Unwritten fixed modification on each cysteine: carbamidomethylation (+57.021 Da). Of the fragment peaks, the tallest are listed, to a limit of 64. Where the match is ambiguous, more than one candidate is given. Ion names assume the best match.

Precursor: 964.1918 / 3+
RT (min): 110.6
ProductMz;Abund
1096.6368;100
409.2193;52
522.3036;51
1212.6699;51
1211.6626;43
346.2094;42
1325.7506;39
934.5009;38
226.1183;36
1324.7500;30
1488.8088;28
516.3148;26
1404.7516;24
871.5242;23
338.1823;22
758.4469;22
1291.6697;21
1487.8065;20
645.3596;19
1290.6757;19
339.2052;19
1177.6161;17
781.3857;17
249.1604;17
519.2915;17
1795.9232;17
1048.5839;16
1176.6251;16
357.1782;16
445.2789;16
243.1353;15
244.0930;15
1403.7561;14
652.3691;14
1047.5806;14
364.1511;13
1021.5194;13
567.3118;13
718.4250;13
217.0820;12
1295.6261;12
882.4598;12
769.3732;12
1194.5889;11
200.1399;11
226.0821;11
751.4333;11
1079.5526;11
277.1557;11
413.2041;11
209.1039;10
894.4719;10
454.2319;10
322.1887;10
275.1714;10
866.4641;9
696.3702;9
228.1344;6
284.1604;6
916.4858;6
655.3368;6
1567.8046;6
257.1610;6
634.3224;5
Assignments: 275.1714 y2; 346.2094 y3; 445.2789 y4; 516.3148 y5; 645.3596 y6; 758.4469 y7; 871.5242 y8; 1096.6368 y10; 1211.6626 y11; 1324.7500 y12; 1487.8065 y13; 338.1823 b3; 409.2193 b4; 522.3036 b5; 718.4250 b7; 934.5009 b9; 1047.5806 b10; 1176.6251 b11; 1290.6757 b12; 1403.7561 b13; 257.1610 y2-H2O; 916.4858 b9-H2O; 200.1399 internal NL-CO; 209.1039 internal HA; 217.0820 internal SE; 226.0821 internal EN-H2O; 226.1183 internal PQ; 228.1344 internal NL; 243.1353 internal EI; 244.0930 internal EN; 249.1604 internal LY-CO; 277.1557 internal LY; 284.1604 internal PVS; 322.1887 internal IHA; 339.2052 internal PQL; 357.1782 internal IEN; 413.2041 internal PVSE; 454.2319 internal LDPQ; 652.3691 internal PQLLEA; 1048.5839 b10 iso1; 1212.6699 y11 iso1; 1291.6697 b12 iso1; 1325.7506 y12 iso1; 1404.7516 b13 iso1; 1488.8088 y13 iso1
Putative peptide: SIHALPVSEIENLYLDPQLLEAVAQK
Est. probability: 0.99
Mods: none; Calculated monoisotopic mass: 2889.5488 Da; Precursor error: +1.7 ppm; Bonds covered: 19 of 25; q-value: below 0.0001; Order not shown by the fragments: S1-H3, P6-V7, S8-E9, P17-Q18, Q25-K26

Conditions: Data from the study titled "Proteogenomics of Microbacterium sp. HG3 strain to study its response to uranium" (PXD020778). Species of origin: Microbacterium sp. Recorded for this sample: strain: HG3. Peptides were produced with trypsin as the protease. MS instrument: Q Exactive HF.